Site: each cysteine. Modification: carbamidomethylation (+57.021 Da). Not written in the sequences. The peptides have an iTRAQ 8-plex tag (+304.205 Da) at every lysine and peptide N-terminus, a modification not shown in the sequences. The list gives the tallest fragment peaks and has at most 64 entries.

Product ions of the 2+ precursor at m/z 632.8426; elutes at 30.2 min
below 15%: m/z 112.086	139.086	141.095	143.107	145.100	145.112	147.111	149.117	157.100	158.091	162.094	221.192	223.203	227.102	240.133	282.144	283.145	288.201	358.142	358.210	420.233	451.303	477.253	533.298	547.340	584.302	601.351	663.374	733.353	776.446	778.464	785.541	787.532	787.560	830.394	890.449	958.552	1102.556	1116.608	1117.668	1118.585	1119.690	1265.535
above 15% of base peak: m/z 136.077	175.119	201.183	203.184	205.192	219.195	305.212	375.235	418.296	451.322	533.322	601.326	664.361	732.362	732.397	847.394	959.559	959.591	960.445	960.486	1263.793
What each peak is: y1 = 175.119; y3 = 375.235; y5 = 601.326; y6 = 732.362; y7 = 847.394; b1 = 418.296; b2 = 533.322; b3 = 664.361; b5 = 890.449; y1-NH3 = 158.091; y3-NH3 = 358.210; y5-NH3 = 584.302; int(MPE) = 358.142; imm(R-NH3) = 112.086; cleaved tag = 305.212
Putative peptide: LDMPELSR 0.99
Formula: C47[13C]7H93N14[15N]O17S | Calculated monoisotopic mass: 1263.6800 Da | Share of listed intensity explained: 35% | Cleavages seen: 5 of 7 | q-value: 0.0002 | Taxon: Felis catus | Residues the ladder does not order: P4-E5, L6-S7

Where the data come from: This one is from Felis catus. The proteins underwent trypsin digestion. What were the spectra measured on? TripleTOF 5600.